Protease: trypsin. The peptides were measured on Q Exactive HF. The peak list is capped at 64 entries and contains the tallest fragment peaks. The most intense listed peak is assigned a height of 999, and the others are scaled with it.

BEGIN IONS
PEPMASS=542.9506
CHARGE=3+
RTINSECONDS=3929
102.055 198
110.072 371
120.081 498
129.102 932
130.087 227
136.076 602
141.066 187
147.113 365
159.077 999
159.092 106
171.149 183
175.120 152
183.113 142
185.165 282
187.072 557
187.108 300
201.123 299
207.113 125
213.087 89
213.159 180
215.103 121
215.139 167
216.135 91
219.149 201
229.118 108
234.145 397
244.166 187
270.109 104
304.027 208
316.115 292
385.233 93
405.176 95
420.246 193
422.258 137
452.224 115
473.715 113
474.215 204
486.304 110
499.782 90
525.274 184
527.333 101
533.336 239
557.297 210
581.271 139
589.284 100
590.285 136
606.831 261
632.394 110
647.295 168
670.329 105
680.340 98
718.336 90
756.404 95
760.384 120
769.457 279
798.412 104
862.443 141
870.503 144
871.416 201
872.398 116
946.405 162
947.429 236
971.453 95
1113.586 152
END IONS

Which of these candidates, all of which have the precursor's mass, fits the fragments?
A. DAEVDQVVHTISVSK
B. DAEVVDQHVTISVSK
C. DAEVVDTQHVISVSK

C
Ion matches (b and y): 9 for A, 12 for B and 14 for C.

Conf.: 0.99
Marked peaks:
159.077,a2
129.102,y1-H2O
187.072,b2
234.145,y2
110.072,immonium H
147.113,y1
316.115,b3
769.457,y7
606.831,y11++
533.336,y5
130.087,y1-NH3
557.297,y10++
102.055,immonium E
420.246,y4
1113.586,y10
632.394,y6
756.404,y14++
385.233,y7++
216.135,y2-H2O
499.782,y9++